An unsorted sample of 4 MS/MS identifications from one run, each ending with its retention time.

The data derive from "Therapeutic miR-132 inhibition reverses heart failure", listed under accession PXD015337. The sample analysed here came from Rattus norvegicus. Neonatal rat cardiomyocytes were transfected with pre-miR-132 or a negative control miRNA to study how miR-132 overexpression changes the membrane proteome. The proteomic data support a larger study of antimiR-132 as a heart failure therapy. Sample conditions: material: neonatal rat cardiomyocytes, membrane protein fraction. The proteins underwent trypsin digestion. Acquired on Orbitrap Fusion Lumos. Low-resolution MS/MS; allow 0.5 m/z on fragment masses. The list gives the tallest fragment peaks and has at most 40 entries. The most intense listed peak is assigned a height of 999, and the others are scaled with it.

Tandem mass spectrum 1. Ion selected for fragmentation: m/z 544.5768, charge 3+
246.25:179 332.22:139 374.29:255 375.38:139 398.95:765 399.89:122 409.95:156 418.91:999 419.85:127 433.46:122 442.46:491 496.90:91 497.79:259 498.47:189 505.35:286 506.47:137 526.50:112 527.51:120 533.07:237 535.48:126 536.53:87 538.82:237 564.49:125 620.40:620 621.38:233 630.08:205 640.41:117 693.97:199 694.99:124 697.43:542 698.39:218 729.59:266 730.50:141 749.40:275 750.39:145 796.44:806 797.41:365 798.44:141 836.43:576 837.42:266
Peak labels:
m/z 246.25: y2
m/z 374.29: y3
m/z 505.35: y4
m/z 620.40: y5
m/z 749.40: y6
m/z 836.43: y7
m/z 418.91: y7²⁺
m/z 496.90: y9²⁺
m/z 640.41: b5
m/z 697.43: b6
m/z 796.44: b7
m/z 398.95: b7²⁺
m/z 442.46: b8²⁺
m/z 564.49: b10²⁺
m/z 630.08: b11²⁺
m/z 693.97: b12²⁺
m/z 729.59: b13²⁺
m/z 433.46: b8-H2O²⁺
m/z 497.79: b9-H2O²⁺
m/z 538.82: prec-H2O³⁺
m/z 621.38: y5 M+1
m/z 698.39: b6 M+1
m/z 750.39: y6 M+1
m/z 797.41: b7 M+1
m/z 837.42: y7 M+1
Putative IDs: {"HLEEMGVSEDMQAR": "near certain, 99%"}
Eluted at 28.7 min

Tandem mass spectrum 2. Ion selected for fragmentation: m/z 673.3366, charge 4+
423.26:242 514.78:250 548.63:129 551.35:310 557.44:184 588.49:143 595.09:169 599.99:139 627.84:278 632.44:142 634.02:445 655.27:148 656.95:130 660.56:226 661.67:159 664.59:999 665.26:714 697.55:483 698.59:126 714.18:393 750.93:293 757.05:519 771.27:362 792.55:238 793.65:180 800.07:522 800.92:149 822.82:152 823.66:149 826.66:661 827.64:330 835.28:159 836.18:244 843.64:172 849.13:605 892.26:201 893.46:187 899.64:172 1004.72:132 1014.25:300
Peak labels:
m/z 423.26: y3
m/z 551.35: y4
m/z 664.59: y5
m/z 792.55: y6
m/z 588.49: b11²⁺
m/z 697.55: b13²⁺
m/z 771.27: b14²⁺
m/z 899.64: b16²⁺
m/z 634.02: b17³⁺
m/z 1014.25: b18²⁺
m/z 714.18: b19³⁺
m/z 757.05: b20³⁺
m/z 800.07: b21³⁺
m/z 826.66: b15-H2O²⁺
Putative IDs: {"KRLEGGSSNVFSMFEQTQIQEFK": "near certain, 99%"}
Eluted at 65.3 min

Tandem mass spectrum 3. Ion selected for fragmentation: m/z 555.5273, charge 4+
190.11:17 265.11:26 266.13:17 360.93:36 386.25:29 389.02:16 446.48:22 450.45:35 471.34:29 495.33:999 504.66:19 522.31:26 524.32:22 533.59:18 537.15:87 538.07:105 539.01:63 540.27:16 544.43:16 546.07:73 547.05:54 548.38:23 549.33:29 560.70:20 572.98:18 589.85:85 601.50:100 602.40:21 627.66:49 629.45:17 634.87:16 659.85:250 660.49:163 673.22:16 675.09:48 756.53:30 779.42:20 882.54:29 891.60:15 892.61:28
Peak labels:
m/z 601.50: y10²⁺
m/z 675.09: y11²⁺
m/z 756.53: y12²⁺
m/z 589.85: y15³⁺
m/z 659.85: y17³⁺
m/z 538.07: b10²⁺
m/z 660.49: b12²⁺
m/z 882.54: y7-H2O
Putative IDs: {"ELPLSPAYFGEDGIFRHDR": "near certain, 99%"}
Eluted at 68.5 min

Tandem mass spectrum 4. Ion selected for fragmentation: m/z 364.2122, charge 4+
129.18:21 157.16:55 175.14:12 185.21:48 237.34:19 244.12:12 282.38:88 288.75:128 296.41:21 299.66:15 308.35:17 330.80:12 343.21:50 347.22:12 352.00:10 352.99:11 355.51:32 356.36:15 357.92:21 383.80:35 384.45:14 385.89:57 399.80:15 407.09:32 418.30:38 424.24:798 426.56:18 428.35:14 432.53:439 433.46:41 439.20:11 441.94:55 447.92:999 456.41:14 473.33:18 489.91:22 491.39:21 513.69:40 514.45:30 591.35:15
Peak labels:
m/z 355.51: y6²⁺
m/z 383.80: y7²⁺
m/z 432.53: y8²⁺
m/z 288.75: y8³⁺
m/z 424.24: y11³⁺
m/z 447.92: y12³⁺
m/z 185.21: b2
m/z 491.39: b9²⁺
m/z 282.38: b3-H2O or b8³⁺
Putative IDs: {"LADKYPGVHIGKR": "near certain, 99%"}
Eluted at 13.3 min